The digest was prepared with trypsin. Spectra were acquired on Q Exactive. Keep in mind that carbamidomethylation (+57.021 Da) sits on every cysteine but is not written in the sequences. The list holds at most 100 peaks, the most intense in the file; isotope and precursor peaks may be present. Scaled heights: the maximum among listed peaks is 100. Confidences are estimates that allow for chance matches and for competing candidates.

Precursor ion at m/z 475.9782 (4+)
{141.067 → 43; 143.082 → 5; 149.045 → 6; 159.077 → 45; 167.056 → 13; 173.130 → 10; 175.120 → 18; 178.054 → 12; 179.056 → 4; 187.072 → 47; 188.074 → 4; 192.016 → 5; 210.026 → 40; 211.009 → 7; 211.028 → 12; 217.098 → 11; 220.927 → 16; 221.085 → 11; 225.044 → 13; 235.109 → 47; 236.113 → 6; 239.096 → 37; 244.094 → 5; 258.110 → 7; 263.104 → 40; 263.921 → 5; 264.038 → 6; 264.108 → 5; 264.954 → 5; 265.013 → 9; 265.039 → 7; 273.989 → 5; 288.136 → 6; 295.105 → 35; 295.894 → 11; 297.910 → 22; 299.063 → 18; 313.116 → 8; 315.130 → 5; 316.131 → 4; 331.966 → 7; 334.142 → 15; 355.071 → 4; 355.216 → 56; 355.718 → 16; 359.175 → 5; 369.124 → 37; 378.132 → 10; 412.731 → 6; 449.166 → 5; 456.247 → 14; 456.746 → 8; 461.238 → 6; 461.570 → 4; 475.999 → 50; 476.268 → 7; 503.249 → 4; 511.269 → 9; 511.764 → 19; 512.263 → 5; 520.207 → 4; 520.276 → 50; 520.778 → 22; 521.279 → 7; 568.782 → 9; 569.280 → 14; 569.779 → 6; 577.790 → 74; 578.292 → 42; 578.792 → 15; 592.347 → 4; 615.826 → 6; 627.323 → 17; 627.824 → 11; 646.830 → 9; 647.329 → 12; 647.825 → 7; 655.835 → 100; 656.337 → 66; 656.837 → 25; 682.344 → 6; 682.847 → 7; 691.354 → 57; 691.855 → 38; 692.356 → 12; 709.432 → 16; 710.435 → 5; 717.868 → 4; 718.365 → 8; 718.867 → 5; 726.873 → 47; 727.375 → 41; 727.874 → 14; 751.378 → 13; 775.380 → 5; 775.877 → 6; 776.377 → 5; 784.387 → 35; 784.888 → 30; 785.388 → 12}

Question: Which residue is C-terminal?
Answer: Arginine, symbol R.

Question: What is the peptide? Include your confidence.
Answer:
#1 ADFDAAGVDQSDHQIRR (confidence 99%)

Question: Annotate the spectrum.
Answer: 175.12 y1 | 709.43 y5 | 355.22 y5 2+ | 412.73 y6 2+ | 456.25 y7 2+ | 520.28 y8 2+ | 577.79 y9 2+ | 627.32 y10 2+ | 655.84 y11 2+ | 691.35 y12 2+ | 461.24 y12 3+ | 726.87 y13 2+ | 784.39 y14 2+ | 187.07 b2 | 334.14 b3 | 449.17 b4 | 520.21 b5 | 511.27 y8-H2O 2+ | 511.76 y8-NH3 2+ | 568.78 y9-H2O 2+ | 569.28 y9-NH3 2+ | 646.83 y11-H2O 2+ | 682.34 y12-H2O 2+ | 682.85 y12-NH3 2+ | 717.87 y13-H2O 2+ | 718.37 y13-NH3 2+ | 775.38 y14-H2O 2+ | 775.88 y14-NH3 2+ | 159.08 a2 | 143.08 AA internal | 235.11 DF-CO internal | 244.09 DQ internal | 258.11 DAA internal | 263.10 DF internal | 315.13 DAAG internal | 378.13 DFD internal | 188.07 b2 M+1 | 236.11 DF-CO internal M+1 | 264.11 DF internal M+1 | 355.72 y5 2+ M+1 | 456.75 y7 2+ M+1 | 461.57 y12 3+ M+1 | 512.26 y8-NH3 2+ M+1 | 520.78 y8 2+ M+1 | 521.28 y8 2+ M+2 | 569.78 y9-NH3 2+ M+1 | 578.29 y9 2+ M+1 | 578.79 y9 2+ M+2 | 627.82 y10 2+ M+1 | 647.33 y11-H2O 2+ M+1 | 656.34 y11 2+ M+1 | 656.84 y11 2+ M+2 | 691.86 y12 2+ M+1 | 692.36 y12 2+ M+2 | 710.44 y5 M+1 | 718.87 y13-NH3 2+ M+1 | 727.38 y13 2+ M+1 | 727.87 y13 2+ M+2 | 776.38 y14-NH3 2+ M+1 | 784.89 y14 2+ M+1 | 785.39 y14 2+ M+2

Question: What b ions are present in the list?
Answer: b2, b3, b4 and b5.

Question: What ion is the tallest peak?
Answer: The peak at m/z 655.835 is assigned to y11 2+, which represents the last 11 residues (GVDQSDHQIRR), charge 2+.

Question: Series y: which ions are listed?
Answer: y1, y5, y6, y7, y8, y9, y10, y11, y12, y13 and y14.